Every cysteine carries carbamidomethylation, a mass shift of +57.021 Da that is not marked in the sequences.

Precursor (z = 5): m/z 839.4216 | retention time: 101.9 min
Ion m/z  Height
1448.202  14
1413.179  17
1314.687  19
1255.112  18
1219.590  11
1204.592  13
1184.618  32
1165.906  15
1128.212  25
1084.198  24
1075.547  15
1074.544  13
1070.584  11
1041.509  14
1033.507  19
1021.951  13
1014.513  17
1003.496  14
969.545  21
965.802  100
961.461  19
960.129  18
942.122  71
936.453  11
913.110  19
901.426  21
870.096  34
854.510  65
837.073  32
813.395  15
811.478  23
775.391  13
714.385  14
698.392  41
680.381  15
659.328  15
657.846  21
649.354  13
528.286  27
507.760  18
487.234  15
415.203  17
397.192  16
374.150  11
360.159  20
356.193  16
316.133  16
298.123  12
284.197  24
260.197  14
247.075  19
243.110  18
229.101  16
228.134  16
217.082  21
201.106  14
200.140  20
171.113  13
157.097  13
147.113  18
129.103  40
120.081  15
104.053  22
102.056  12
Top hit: LGIPMSVLMGANIASEVADEKFCETTIGCKDPAQGQLLK as its M+1 isotope (fairly high, 90%)
Explained intensity: 76% | Backbone bonds with an ion: 20 of 38 | Protein match: Glycerol-3-phosphate dehydrogenase [NAD(+)], cytoplasmic (GPD1, P21695) | Position in protein: 140-178 | Observed mass: 4192.072 Da (M+1 peak)
What each peak is: 965.802 -> y_26³⁺, 942.122 -> y_25³⁺, 854.510 -> y_8, 698.392 -> b_7, 129.103 -> y_1-H2O, 870.096 -> y_23³⁺, 837.073 -> y_22³⁺, 1184.618 -> b_12, 528.286 -> int. PMSVL, 1084.198 -> y_30³⁺, 284.197 -> b_3, 811.478 -> b_8, 104.053 -> immonium M, 657.846 -> y_12²⁺, 217.082 -> int. SE, 969.545 -> y_9, 200.140 -> int. NI-CO, 913.110 -> y_24³⁺, 1314.687 -> y_12, 1033.507 -> y_18²⁺, 147.113 -> y_1, 243.110 -> int. GAN, 1255.112 -> y_22²⁺, 415.203 -> int. PMSV, 229.101 -> int. PM, 316.133 -> int. PMS, 356.193 -> int. GANI, 228.134 -> int. NI, 680.381 -> b_7-H2O, 813.395 -> y_21³⁺, 659.328 -> int. PMSVLM, 120.081 -> immonium F, 714.385 -> y_13²⁺, 1448.202 -> y_26²⁺, 1003.496 -> y_27³⁺, 260.197 -> y_2, 1041.509 -> y_28³⁺, 201.106 -> int. PM-CO, 171.113 -> b_2, 298.123 -> int. PMS-H2O, 102.056 -> immonium E, 374.150 -> int. MGAN, 1070.584 -> b_11, 1219.590 -> y_21²⁺

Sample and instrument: Sample source (organism): Homo sapiens. Conditions of this sample: material: kidney tissue; method: LC-MS/MS, Q Exactive HF. The protease used was trypsin. Which fragmentation method? HCD.